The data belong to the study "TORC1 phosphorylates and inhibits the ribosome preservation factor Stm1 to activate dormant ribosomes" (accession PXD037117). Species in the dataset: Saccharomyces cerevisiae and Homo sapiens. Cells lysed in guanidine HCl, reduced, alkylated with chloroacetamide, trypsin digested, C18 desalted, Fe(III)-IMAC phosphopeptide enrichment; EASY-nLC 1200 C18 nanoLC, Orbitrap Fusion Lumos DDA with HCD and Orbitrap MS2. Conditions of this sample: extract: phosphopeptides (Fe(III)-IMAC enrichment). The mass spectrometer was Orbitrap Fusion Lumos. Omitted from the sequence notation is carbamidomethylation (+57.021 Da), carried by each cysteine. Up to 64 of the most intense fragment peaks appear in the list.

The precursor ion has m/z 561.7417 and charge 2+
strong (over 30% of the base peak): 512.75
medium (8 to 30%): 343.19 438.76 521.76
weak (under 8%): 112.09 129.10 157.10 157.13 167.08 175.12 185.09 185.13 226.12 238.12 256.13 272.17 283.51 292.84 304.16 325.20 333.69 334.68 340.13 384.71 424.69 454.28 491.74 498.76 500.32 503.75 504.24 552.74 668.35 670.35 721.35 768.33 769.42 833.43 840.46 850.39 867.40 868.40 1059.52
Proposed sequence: unidentified
Observed mass: 1121.469 Da